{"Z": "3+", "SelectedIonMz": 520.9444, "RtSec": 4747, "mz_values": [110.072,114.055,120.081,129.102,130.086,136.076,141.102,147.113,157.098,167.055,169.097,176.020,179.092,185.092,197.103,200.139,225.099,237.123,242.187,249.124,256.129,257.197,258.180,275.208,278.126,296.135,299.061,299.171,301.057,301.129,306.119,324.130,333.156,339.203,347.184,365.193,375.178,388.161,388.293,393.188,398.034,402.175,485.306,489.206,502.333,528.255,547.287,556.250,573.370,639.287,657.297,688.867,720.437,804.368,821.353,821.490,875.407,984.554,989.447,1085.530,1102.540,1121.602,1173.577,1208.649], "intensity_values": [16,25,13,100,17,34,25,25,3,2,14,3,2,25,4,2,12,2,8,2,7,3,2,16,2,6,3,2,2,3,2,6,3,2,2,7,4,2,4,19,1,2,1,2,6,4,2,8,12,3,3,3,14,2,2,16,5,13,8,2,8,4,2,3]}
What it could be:
#1 [Acetyl]-AAPASHYTFANLKK | confident, 99%
Modified residues: acetylation on the N-terminus; Formula: C72H109N19O20; Monoisotopic mass: 1559.8096 Da; Precursor mass error: +1.1 ppm; Matched intensity: 86%; Bonds covered: 12 of 13; Protein: Uncharacterized protein (LtaPh_0301400, A0A640KCN9); Species: Leishmania tarentolae; Order not fixed by the main ion series: P3-A4
Fragment ions: 147.11 (y1) | 275.21 (y2) | 388.29 (y3) | 502.33 (y4) | 573.37 (y5) | 720.44 (y6) | 821.49 (y7) | 984.55 (y8) | 1121.60 (y9) | 1208.65 (y10) | 688.87 (y12++) | 114.06 (b1) | 185.09 (b2) | 129.10 (y1-H2O) | 130.09 (y1-NH3) | 257.20 (y2-H2O) | 258.18 (y2-NH3) | 485.31 (y4-NH3) | 157.10 (a2) | 141.10 (AP-CO internal) | 169.10 (AP internal) | 197.10 (SH-CO internal) | 225.10 (SH internal) | 242.19 (LK internal) | 249.12 (TF internal) | 256.13 (PAS internal) | 278.13 (ASH-H2O internal) | 296.14 (ASH internal) | 299.17 (ANL internal) | 301.13 (HY internal) | 333.16 (FAN internal) | 388.16 (SHY internal) | 393.19 (PASH internal) | 402.18 (HYT internal) | 489.21 (SHYT internal) | 556.25 (PASHY internal) | 657.30 (PASHYT internal) | 110.07 (immonium H) | 120.08 (immonium F) | 136.08 (immonium Y)

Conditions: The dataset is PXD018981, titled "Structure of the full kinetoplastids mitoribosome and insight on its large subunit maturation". Species listed for the study: Leishmania tarentolae and Trypanosoma cruzi cruzi. The protein sample was treated with trypsin for digestion. Instrument = Q Exactive.